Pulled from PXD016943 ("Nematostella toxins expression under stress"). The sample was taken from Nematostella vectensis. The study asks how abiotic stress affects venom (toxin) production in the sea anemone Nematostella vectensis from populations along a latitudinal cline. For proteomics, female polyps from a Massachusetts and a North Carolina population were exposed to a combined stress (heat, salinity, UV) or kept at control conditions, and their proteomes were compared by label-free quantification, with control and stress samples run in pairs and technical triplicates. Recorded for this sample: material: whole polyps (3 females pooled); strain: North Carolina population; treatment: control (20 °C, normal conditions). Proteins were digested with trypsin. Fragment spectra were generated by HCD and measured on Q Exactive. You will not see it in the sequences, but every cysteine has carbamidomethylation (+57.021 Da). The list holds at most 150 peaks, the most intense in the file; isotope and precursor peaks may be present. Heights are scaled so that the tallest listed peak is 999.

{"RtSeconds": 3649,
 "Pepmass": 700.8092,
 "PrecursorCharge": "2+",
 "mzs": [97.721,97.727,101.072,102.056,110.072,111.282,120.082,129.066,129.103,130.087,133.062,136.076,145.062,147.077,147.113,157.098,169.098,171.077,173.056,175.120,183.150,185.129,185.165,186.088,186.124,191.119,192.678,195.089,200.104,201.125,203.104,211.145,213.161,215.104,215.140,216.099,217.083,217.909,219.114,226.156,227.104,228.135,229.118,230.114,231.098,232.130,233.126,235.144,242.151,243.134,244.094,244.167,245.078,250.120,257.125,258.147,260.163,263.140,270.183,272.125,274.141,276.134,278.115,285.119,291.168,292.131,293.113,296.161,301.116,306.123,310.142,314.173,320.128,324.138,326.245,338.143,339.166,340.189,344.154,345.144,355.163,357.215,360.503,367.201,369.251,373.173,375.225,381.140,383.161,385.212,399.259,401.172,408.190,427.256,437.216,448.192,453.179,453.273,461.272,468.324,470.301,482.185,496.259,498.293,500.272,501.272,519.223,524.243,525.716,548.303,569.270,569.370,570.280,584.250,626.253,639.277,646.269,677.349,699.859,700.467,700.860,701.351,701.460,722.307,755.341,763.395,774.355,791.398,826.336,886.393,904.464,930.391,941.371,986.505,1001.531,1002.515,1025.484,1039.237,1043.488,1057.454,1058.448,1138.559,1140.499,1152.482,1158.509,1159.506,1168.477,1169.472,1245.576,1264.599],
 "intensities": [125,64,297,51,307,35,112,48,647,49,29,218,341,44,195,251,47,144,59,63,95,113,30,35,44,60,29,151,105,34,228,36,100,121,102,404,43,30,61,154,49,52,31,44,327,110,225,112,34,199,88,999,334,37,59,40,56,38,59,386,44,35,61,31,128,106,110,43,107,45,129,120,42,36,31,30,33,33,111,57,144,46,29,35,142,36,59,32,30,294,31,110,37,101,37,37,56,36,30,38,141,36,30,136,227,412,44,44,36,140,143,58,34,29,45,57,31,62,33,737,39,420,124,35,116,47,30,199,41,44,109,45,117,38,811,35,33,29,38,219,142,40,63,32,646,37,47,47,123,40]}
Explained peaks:
* 216.099 = b3
* 145.062 = b2
* 110.072 = imm. H
* 101.072 = imm. Q
* 1057.454 = y9
* 569.270 = y5
* 1058.448 = y9 M+1
* 215.104 = y2-NH3
* 755.341 = y6
* 344.154 = b4
* 232.130 = y2
* 102.056 = imm. E
* 1168.477 = y10-NH3
* 1169.472 = y10-NH3 M+1
* 886.393 = y7
* 646.269 = b7
* 584.250 = y10-H2O^2
Hits:
* SGAQGNMWHEANV 0.90
Error: +7.1 ppm | Explained intensity: 15% | Bond coverage: 7 of 12 | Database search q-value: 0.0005 | Source protein: Trypsin-containing gene product A (trypsin A, A0A1T4JH19) | Position in protein: 267-279 | Neutral mass: 1399.604 Da | Specificity: one end was not made by the enzyme